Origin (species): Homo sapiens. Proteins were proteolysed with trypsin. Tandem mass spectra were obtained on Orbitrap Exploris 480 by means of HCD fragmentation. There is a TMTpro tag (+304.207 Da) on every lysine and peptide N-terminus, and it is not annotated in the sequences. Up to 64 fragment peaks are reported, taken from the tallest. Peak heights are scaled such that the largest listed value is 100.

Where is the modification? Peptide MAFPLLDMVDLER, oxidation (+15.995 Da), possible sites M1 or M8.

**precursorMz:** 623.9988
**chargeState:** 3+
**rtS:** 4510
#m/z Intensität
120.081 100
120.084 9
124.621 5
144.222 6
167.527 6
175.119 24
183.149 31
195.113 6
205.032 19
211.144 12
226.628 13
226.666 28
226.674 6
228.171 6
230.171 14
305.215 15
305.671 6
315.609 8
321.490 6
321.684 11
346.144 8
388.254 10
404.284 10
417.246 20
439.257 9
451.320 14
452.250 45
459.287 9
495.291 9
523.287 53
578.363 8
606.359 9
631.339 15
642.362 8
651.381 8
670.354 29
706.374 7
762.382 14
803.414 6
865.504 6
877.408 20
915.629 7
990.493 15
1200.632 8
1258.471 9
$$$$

M1 is the site: M[+15.9949]AFPLLDMVDLER. The site that agrees with b1 at 452.250, b2 at 523.287 and b3 at 670.354 is M1 and not M8.

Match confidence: firm
What each peak is: 120.081 F immonium; 175.119 y1; 183.149 internal-PL-CO; 211.144 internal-PL; 305.215 tag ion; 346.144 internal-DMV; 417.246 y3; 439.257 internal-PLLD; 452.250 b1; 459.287 b2-CH4SO; 495.291 a2; 523.287 b2; 606.359 b3-CH4SO; 631.339 y5; 642.362 a3; 670.354 b3; 762.382 y6; 877.408 y7; 990.493 y8; 1200.632 y10